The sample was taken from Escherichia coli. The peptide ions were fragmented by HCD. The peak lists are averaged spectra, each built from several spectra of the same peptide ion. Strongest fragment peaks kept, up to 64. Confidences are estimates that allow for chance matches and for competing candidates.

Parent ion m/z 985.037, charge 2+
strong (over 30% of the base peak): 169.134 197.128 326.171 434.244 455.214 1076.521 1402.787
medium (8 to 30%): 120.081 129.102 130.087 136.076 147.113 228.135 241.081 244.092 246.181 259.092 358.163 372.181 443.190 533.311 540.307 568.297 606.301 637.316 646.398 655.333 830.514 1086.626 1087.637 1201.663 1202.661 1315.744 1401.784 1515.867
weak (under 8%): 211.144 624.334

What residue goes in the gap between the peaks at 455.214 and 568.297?
They sit 113.083 apart, and that matches leucine or isoleucine (L/I) (residue mass 113.084).

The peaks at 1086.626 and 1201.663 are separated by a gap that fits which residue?
Here the gap is 115.037, a match for aspartate (D) with its residue mass of 115.027.

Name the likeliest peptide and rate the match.
PVEELSLDQQALLVGMVK
Probability: 99%

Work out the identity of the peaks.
{"y1-H2O": 129.102, "y1-NH3": 130.087, "y1": 147.113, "a2": 169.134, "b2": 197.128, "int(EE-H2O)": 241.081, "int(DQ)": 244.092, "y2": 246.181, "int(EE)": 259.092, "b3": 326.171, "int(VEE)": 358.163, "int(EEL)": 372.181, "y4": 434.244, "int(DQQA)": 443.190, "b4": 455.214, "y5": 533.311, "a5": 540.307, "b5": 568.297, "b6-H2O": 637.316, "y6": 646.398, "b6": 655.333, "y8": 830.514, "y10": 1086.626, "y10 isotope": 1087.637, "y11": 1201.663, "y13": 1401.784}

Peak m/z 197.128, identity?
That's b2 at m/z 197.128, in other words the first 2 residues (PV), charge 1+.

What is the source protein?
Penicillin-binding protein 1B (mrcB, P02919), residues 338 to 355.

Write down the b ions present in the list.
b2, b3, b4, b5 and b6.

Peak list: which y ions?
y1, y2, y4, y5, y6, y8, y10, y11 and y13.